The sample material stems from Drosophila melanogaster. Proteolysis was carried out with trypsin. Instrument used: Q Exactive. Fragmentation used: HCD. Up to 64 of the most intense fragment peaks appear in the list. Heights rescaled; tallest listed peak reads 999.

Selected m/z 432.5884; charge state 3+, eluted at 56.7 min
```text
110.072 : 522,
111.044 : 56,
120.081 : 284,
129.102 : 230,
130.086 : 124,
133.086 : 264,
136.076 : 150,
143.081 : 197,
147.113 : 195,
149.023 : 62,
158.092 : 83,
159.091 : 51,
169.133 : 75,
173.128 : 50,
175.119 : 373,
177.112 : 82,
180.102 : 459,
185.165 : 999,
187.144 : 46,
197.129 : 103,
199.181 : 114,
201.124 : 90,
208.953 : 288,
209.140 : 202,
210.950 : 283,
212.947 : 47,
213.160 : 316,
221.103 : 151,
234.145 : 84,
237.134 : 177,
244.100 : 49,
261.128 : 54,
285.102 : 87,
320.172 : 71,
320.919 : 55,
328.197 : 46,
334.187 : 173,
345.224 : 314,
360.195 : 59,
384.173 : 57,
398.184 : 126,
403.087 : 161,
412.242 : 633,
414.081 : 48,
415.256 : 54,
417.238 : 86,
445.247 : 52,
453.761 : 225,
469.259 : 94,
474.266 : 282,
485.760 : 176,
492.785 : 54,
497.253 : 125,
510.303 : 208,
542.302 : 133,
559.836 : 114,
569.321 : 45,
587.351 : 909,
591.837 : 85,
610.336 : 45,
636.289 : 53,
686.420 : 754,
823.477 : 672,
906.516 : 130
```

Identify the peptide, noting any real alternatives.
* IVLM[+15.9949]HVIEGLR	0.99

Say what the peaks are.
185.165 [a2], 587.351 [y5], 686.420 [y6], 823.477 [y7], 412.242 [y7^2], 110.072 [H immonium], 175.119 [y1], 213.160 [b2], 345.224 [y3], 474.266 [y4], 453.761 [y8-CH4SO^2], 510.303 [y9-CH4SO^2], 209.140 [internal-HV-CO], 237.134 [internal-HV], 485.760 [y8^2], 542.302 [y9^2], 906.516 [y8-CH4SO], 398.184 [internal-LM[+15.9949]H], 497.253 [internal-VLM[+15.9949]H], 559.836 [y10-CH4SO^2], 285.102 [internal-M[+15.9949]H], 591.837 [y10^2], 158.092 [y1-NH3], 360.195 [internal-VLM[+15.9949]], 261.128 [internal-LM[+15.9949]], 328.197 [y3-NH3], 610.336 [b5]

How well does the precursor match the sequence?
The deviation from the calculated m/z of 432.5883 is +0.2 ppm.

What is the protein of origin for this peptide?
Wee1-like protein kinase (Wee1, P54350), residues 340 to 350.

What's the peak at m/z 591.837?
What appears at m/z 591.837 is y10^2, namely the last 10 residues (VLMHVIEGLR), charge 2+.

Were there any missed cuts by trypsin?
Missed cleavages: none.